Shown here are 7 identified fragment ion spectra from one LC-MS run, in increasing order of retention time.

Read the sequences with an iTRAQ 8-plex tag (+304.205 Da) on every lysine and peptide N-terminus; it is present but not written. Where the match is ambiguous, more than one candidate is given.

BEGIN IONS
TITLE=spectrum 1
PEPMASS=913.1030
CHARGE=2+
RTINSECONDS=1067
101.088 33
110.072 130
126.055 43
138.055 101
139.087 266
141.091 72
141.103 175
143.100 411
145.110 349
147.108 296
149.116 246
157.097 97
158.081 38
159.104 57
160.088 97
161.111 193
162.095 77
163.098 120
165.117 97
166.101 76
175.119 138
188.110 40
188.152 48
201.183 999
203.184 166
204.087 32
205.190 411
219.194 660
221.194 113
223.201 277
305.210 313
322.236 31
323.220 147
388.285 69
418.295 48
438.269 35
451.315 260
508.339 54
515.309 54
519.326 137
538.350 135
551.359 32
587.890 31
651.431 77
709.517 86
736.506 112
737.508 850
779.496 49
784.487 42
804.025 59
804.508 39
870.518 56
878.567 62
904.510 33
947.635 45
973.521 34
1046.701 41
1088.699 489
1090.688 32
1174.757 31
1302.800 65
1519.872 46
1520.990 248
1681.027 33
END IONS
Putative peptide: KPIVQLSK (secure, 99%)
Labelled peaks:
305.21 → whole tag
438.27 → internal-PIVQ
451.32 → y1
538.35 → y2
587.89 → b5++
651.43 → y3
709.52 → a1
737.51 → b1
779.50 → y4
878.57 → y5
947.64 → b3
1046.70 → b4
1088.70 → y7
1174.76 → b5

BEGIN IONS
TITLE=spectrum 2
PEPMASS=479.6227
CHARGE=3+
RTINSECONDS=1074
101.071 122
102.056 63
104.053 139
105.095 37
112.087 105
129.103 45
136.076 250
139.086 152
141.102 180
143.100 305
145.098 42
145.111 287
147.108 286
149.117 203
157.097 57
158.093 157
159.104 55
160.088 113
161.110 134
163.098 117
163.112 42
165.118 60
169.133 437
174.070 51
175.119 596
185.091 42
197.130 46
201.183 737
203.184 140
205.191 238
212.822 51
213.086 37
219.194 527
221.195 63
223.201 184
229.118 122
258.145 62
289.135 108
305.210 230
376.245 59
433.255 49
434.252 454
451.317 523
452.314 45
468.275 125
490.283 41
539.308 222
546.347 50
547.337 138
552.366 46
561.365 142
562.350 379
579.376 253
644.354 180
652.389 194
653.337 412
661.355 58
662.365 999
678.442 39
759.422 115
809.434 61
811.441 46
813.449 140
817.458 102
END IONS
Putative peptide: ELDPVQK (secure, 99%)
Labelled peaks:
101.07 → immonium Q
102.06 → immonium E
305.21 → whole tag
434.25 → b1
451.32 → y1
547.34 → b2
561.37 → y2-H2O
562.35 → y2-NH3
579.38 → y2
644.35 → b3-H2O
662.37 → b3
678.44 → y3
759.42 → b4

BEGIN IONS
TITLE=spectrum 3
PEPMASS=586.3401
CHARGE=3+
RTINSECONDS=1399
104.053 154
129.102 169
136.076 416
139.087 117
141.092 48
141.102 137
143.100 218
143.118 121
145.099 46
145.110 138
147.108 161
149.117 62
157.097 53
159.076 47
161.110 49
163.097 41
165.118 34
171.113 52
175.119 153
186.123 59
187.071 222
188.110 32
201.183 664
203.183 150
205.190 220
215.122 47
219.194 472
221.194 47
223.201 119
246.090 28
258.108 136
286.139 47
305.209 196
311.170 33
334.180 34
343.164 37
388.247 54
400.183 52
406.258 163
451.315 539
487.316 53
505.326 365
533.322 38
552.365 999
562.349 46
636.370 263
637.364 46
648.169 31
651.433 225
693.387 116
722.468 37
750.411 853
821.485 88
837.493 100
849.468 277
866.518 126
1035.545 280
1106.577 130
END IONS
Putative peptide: TVMGGVADAVTK (secure, 99%)
Labelled peaks:
104.05 → immonium M
129.10 → internal-GV-CO
143.12 → internal-VA-CO
157.10 → internal-GV
159.08 → internal-AD-CO
171.11 → internal-VA
187.07 → internal-AD
246.09 → internal-MGG
258.11 → internal-ADA
286.14 → internal-VAD
305.21 → whole tag
406.26 → b1
451.32 → y1
487.32 → b2-H2O
505.33 → b2
552.37 → y2
636.37 → b3
651.43 → y3
693.39 → b4
722.47 → y4
750.41 → b5
821.49 → a6
837.49 → y5
849.47 → b6
1035.55 → b8
1106.58 → b9

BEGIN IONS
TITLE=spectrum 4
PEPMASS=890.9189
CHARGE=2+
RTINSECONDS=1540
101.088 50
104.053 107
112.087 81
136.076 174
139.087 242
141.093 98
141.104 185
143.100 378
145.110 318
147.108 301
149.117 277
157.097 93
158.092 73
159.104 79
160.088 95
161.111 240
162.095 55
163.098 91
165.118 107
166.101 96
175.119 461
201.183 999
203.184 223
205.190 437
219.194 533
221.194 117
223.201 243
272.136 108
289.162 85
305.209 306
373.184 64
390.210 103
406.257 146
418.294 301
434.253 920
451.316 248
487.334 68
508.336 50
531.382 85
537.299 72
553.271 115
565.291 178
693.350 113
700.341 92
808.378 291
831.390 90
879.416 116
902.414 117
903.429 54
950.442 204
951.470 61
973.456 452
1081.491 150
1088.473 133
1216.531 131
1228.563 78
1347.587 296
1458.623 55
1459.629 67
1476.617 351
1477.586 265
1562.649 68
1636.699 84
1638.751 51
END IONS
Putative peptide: EMQDAAMFYTNR (secure, 99%)
Labelled peaks:
104.05 → immonium M
112.09 → immonium R-NH3
136.08 → immonium Y
158.09 → y1-NH3
175.12 → y1
272.14 → y2-NH3
289.16 → y2
305.21 → whole tag
373.18 → y3-NH3
390.21 → y3
406.26 → a1
434.25 → b1
537.30 → a2
553.27 → y4
565.29 → b2
693.35 → b3
700.34 → y5
808.38 → b4
831.39 → y6
879.42 → b5
902.41 → y7
950.44 → b6
973.46 → y8
1081.49 → b7
1088.47 → y9
1216.53 → y10
1228.56 → b8
1347.59 → y11

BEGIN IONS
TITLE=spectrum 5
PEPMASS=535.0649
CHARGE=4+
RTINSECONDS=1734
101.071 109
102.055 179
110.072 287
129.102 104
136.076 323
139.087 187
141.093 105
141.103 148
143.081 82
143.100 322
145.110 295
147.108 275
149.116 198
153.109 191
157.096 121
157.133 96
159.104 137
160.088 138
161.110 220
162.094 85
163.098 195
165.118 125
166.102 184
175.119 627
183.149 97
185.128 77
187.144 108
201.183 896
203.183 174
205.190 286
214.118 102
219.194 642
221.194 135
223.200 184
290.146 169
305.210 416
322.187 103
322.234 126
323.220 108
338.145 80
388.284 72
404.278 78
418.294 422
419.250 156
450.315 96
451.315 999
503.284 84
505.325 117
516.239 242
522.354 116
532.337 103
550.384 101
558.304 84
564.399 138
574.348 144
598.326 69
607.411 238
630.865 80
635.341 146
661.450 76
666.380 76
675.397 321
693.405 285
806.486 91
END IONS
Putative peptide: LSSTIAAALGKPEDR (secure, 99%)
Labelled peaks:
102.06 → immonium E
175.12 → y1
214.12 → internal-AAA
290.15 → y2
305.21 → whole tag
418.29 → b1
503.28 → y6++
505.33 → b2
516.24 → y4
574.35 → b3-H2O
630.87 → y9++
666.38 → y10++
675.40 → b4-H2O
693.41 → b4
806.49 → b5

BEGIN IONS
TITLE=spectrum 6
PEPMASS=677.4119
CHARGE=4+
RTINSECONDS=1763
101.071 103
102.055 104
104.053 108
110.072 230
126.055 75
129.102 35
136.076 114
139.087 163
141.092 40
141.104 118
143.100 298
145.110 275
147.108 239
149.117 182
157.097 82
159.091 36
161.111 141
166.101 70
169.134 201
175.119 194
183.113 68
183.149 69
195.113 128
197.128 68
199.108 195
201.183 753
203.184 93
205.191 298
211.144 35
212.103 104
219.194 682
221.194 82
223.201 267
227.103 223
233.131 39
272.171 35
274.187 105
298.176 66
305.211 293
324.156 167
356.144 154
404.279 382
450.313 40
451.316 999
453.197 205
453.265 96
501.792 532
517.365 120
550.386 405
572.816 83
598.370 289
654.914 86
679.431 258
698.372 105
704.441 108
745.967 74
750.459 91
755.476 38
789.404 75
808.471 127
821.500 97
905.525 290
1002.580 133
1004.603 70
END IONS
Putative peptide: VLMKDIVTPVPPEEVK (secure, 99%)
Labelled peaks:
102.06 → immonium E
104.05 → immonium M
298.18 → internal-VTP
305.21 → whole tag
324.16 → internal-PPE
356.14 → internal-PEE
404.28 → b1
451.32 → y1
453.20 → internal-PPEE
453.27 → y5++
501.79 → y6++
517.37 → b2
550.39 → y2
598.37 → b5++
654.91 → b6++
679.43 → y3
704.44 → b7++
745.97 → b8-H2O++
808.47 → y4
905.53 → y5
1002.58 → y6

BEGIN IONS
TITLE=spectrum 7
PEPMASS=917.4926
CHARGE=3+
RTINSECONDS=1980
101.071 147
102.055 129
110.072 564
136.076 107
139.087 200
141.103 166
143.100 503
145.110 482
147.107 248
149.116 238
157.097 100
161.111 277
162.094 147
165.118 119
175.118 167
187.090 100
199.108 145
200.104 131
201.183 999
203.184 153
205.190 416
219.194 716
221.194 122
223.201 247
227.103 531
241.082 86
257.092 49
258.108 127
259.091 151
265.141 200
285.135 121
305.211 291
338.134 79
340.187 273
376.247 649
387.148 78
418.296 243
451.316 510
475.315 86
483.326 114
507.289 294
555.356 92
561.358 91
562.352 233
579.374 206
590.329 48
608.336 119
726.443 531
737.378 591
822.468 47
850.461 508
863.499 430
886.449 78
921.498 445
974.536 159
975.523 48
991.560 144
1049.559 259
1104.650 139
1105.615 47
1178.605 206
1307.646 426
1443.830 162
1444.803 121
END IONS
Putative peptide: AMTELAQEEPELLQHFQK (secure, 99%)
Labelled peaks:
101.07 → immonium Q
102.06 → immonium E
110.07 → immonium H
199.11 → internal-EP-CO
200.10 → internal-AQ
227.10 → internal-EP
241.08 → internal-EE-H2O
258.11 → internal-QE
259.09 → internal-EE
285.14 → internal-HF
305.21 → whole tag
340.19 → internal-PEL
376.25 → b1
387.15 → internal-QEE
451.32 → y1
507.29 → b2
562.35 → y2-NH3
579.37 → y2
590.33 → b3-H2O
608.34 → b3
726.44 → y3
737.38 → b4
822.47 → a5
850.46 → b5
863.50 → y4
921.50 → b6
974.54 → y5-NH3
991.56 → y5
1049.56 → b7
1104.65 → y6
1178.61 → b8
1307.65 → b9
1443.83 → y9

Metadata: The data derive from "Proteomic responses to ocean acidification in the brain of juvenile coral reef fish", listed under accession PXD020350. The sample derives from Acanthochromis polyacanthus. The study examines how elevated CO2 (short-term, long-term developmental and inter-generational exposure) affects the brain proteome of 5-week-old juvenile spiny damselfish whose parents were either behaviourally sensitive or tolerant to elevated CO2. Pools of three brains per treatment and parental phenotype were labelled with iTRAQ 8-plex, giving two experiments (two family lines) each mixing four CO2 treatments for two parental phenotypes. Experimental condition: material: whole brain; time: juvenile, 5 weeks old; extract: protein, tryptic peptides, SCX fractionated; mixed channels: control and elevated CO2 (short-term, long-term, inter-generational) for sensitive and tolerant parental phenotypes. Digested with trypsin. Acquisition was done on Q Exactive HF.